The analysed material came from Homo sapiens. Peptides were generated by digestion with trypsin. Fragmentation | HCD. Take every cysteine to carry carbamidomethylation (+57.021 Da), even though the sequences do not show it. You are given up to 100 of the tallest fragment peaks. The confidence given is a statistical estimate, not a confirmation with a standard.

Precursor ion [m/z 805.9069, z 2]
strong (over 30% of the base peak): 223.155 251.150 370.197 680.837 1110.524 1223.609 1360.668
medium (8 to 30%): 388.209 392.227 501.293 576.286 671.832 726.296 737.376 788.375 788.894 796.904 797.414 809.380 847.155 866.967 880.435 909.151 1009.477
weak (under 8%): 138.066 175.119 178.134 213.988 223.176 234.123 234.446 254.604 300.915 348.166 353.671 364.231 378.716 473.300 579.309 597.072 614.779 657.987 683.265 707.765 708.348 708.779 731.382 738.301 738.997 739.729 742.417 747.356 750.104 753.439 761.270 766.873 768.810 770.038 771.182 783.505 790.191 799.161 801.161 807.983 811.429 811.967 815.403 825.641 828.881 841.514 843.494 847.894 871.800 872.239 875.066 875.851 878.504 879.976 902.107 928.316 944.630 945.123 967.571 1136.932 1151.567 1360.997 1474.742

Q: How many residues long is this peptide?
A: 14 residues.

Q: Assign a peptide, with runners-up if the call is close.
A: HIHITQ[+0.9840]ATETTTTR
Estimated probability: 99%

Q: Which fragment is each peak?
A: y1 (175.119); a2 (223.155); b2 (251.150); internal-IHI (364.231); b3-H2O (370.197); b3 (388.209); a4 (473.300); b4 (501.293); y5 (579.309); y12-H2O²⁺ (671.832); y12²⁺ (680.837); y6 (708.348); b6 (731.382); y13²⁺ (737.376); parent-H2O²⁺ (796.904); y8 (880.435); y9 (1009.477); y10 (1110.524); y11 (1223.609); y12 (1360.668)

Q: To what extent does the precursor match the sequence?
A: Compared with the calculated m/z (805.9103), the error amounts to -4.2 ppm.

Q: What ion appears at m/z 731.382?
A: m/z 731.382 is due to b6, that is, the first 6 residues (HIHITQ), charge 1+.